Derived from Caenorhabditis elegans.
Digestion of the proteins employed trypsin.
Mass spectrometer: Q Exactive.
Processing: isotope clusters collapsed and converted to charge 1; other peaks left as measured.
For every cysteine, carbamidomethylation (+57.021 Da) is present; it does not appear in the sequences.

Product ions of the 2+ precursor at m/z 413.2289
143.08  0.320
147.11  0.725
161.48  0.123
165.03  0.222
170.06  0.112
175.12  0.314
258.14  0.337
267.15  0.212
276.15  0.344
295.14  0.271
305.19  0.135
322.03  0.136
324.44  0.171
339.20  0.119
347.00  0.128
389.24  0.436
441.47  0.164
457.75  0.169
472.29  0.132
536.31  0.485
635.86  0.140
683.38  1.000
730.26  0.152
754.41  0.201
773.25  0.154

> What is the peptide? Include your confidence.
AAFFLEK
Chance of being right: 99%

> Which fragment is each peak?
143.08	b2
147.11	y1
258.14	y2-H2O
267.15	int. FF-CO
276.15	y2
295.14	int. FF
389.24	y3
536.31	y4
683.38	y5
754.41	y6

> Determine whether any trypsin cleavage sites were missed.
None were missed.

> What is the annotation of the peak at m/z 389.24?
m/z 389.24 is labelled y3, which refers to the last 3 residues (LEK), charge 1+.

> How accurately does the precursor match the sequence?
Theoretical m/z = 413.2289, thus error = 0.0 ppm.

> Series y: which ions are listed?
y1, y2, y3, y4, y5 and y6.